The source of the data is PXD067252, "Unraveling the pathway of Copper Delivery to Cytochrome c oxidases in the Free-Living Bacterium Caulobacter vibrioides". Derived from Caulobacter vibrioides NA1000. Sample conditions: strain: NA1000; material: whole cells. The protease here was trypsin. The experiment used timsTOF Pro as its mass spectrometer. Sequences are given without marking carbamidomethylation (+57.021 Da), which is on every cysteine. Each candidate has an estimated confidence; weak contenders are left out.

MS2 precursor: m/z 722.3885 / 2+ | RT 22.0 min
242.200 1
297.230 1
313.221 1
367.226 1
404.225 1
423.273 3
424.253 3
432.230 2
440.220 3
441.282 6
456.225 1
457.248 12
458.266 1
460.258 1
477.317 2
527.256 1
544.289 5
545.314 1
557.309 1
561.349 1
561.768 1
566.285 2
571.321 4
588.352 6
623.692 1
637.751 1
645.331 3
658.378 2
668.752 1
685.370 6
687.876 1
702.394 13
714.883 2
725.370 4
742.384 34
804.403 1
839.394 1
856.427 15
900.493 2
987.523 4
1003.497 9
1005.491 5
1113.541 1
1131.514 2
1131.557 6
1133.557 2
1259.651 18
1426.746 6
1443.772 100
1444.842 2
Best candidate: ALKQFNPTSPGQR, 99%
Chemical formula: C63H102N20O19
Calculated mass: 1442.7630 Da
Precursor error: -0.4 ppm
Share of listed intensity explained: 85%
Cleavages seen: 8 of 12
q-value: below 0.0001
Protein: Large ribosomal subunit protein uL2 (rplB, B8H4D7)
Protein positions: 2-14
Measured neutral mass: 1442.762 Da
Stretches of unproven order: A1-L2, P10-R13
Peaks accounted for: 313.221: b3, 423.273: b4-H2O, 424.253: b4-NH3, 440.220: y4-NH3, 441.282: b4, 457.248: y4, 527.256: y5-NH3, 544.289: y5, 566.285: y10^2, 571.321: b5-NH3, 588.352: b5, 645.331: y6, 685.370: b6-NH3, 702.394: b6, 742.384: y7, 839.394: y8-NH3, 856.427: y8, 900.493: b8, 987.523: b9, 1003.497: y9, 1113.541: y10-H2O, 1131.557: y10, 1259.651: y11, 1443.772: precursor